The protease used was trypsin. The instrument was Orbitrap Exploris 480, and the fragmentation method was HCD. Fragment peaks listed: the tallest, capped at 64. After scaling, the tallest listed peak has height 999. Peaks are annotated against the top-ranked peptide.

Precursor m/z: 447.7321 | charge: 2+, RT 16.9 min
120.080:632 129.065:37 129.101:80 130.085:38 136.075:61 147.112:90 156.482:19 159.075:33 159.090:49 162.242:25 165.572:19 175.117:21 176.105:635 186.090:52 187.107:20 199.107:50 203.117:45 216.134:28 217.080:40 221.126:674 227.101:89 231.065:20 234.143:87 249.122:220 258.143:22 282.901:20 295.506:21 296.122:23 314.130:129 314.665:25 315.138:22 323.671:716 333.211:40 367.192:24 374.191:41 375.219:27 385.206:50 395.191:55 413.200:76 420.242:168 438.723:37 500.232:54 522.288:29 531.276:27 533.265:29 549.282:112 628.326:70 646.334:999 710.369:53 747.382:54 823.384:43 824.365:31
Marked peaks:
| m/z | ion |
|---|---|
| 147.112 | y1 |
| 234.143 | y2 |
| 333.211 | y3 |
| 420.242 | y4 |
| 549.282 | y5 |
| 646.334 | y6 |
| 323.671 | y6++ |
| 747.382 | y7 |
| 374.191 | y7++ |
| 249.122 | b2 |
| 129.101 | y1-H2O |
| 130.085 | y1-NH3 |
| 216.134 | y2-H2O |
| 531.276 | y5-H2O |
| 628.326 | y6-H2O |
| 314.665 | y6-H2O++ |
| 221.126 | a2 |
| 438.723 | p-H2O++ |
| 187.107 | int(SV) |
| 199.107 | int(TP) |
| 217.080 | int(ES) |
| 227.101 | int(PE) |
| 296.122 | int(PES-H2O) |
| 314.130 | int(PES) |
| 413.200 | int(PESV) |
| 500.232 | int(PESVS) |
| 120.080 | imm(F) |
Assignment: FTPESVSK, high
PTMs: none
Elemental formula: C40H63N9O14
Calculated mass: 893.4494 Da
Mass error: +0.2 ppm
Share of listed intensity explained: 76%
Cleavages seen: 7 of 7
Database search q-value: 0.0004
Measured neutral mass: 893.450 Da